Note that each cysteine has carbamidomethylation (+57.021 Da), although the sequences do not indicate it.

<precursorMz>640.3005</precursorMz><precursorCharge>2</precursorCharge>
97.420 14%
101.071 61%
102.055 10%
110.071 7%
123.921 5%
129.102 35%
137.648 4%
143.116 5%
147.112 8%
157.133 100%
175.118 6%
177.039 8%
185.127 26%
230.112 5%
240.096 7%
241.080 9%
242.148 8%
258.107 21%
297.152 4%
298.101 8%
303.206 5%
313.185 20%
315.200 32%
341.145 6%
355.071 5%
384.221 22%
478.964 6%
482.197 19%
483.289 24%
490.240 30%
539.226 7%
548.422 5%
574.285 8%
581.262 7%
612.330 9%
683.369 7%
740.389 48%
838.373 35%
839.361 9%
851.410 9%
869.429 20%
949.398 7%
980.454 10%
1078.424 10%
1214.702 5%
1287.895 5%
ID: AIQEGAEVS[Phospho]PAK (near certain, 99%)
Monoisotopic mass: 1278.5857 Da
Neutral mass: 1278.586 Da
Annotation: immonium Q 101.071; immonium E 102.055; y1-H2O 129.102; y1 147.112; a2 157.133; b2 185.127; int(QE-CO) 230.112; int(QE-H2O) 240.096; int(IQ) 242.148; int(QE) 258.107; b3 313.185; y3 315.200; y4-H3PO4 384.221; y4 482.197; y5-H3PO4 483.289; y10-H2O++ 539.226; y5 581.262; y6-H3PO4 612.330; y7-H3PO4 683.369; y8-H3PO4 740.389; y8 838.373; y9-H3PO4 869.429; y9-H2O 949.398

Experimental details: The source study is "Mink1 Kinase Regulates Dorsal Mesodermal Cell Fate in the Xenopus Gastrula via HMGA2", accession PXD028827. Organism(s): Xenopus tropicalis. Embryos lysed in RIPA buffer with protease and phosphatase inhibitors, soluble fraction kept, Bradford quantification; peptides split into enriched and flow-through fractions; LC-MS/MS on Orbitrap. Experimental condition: material: whole embryo lysate, soluble fraction; genotype: mink1 crispant; treatment: Cas9 with mink1 sgRNA injection; time: stage 12. The mass spectrometer used for acquisition was LTQ Orbitrap Elite.